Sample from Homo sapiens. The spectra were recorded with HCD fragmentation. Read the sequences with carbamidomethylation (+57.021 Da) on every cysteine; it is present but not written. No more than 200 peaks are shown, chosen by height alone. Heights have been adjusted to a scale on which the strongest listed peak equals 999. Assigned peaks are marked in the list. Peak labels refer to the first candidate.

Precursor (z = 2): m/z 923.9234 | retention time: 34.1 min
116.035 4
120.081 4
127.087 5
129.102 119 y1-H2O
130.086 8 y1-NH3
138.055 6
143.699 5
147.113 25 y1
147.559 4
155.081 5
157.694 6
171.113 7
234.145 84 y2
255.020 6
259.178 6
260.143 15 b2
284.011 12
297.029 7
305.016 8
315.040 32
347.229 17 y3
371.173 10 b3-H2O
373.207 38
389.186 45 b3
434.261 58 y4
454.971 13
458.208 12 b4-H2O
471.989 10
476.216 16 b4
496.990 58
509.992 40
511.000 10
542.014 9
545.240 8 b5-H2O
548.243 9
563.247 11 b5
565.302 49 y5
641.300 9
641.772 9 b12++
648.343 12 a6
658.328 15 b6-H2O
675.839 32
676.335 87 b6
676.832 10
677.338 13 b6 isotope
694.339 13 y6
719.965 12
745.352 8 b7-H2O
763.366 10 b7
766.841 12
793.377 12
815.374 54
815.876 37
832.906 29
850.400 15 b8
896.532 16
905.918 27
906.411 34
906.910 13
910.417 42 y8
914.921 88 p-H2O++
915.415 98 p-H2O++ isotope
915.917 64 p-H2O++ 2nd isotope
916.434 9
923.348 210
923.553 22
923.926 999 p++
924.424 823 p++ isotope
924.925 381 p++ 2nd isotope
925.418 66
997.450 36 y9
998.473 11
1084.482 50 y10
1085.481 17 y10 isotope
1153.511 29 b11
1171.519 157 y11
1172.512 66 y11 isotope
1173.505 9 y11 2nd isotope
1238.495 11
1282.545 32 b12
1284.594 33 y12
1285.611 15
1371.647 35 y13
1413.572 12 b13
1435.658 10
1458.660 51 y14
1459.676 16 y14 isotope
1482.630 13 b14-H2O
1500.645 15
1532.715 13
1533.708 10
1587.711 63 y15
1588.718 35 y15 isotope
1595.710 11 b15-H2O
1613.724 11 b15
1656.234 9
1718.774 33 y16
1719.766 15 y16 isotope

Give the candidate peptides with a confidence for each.
KMESSISSSSEEMSLSK 0.99

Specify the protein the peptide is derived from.
Alpha-S1-casein (CSN1S1, P47710), residues 82 to 98.

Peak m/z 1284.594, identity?
What appears at m/z 1284.594 is y12, namely the last 12 residues (ISSSSEEMSLSK), charge 1+.

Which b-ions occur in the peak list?
b2, b3, b4, b5, b6, b7, b8, b11, b12, b13 and b15.

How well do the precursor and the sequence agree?
Against the calculated m/z of 923.9241, the error is -0.7 ppm.